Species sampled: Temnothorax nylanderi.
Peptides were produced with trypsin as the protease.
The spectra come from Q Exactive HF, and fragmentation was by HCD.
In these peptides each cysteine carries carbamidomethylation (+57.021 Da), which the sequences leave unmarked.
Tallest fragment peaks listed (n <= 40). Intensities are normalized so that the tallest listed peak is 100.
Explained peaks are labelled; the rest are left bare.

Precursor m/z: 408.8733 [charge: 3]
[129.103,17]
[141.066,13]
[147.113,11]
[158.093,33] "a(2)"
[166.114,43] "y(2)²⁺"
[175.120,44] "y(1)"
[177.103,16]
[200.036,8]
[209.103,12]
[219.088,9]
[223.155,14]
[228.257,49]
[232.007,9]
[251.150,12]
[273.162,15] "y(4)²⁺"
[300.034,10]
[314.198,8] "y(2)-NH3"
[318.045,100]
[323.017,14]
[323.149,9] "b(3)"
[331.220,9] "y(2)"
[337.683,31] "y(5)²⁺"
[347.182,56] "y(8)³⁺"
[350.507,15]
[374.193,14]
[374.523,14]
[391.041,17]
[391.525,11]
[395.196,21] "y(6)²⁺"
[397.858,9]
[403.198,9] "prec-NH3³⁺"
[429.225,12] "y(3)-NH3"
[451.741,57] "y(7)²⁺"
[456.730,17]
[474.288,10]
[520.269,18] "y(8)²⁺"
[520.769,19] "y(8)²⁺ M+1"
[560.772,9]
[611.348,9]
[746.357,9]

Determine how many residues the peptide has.
A total of 10 residues.

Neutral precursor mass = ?
A neutral mass of 1223.598 Da follows from (m/z − 1.00728) × 3.

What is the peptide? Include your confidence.
#1 NAHLDEVDRR: 99%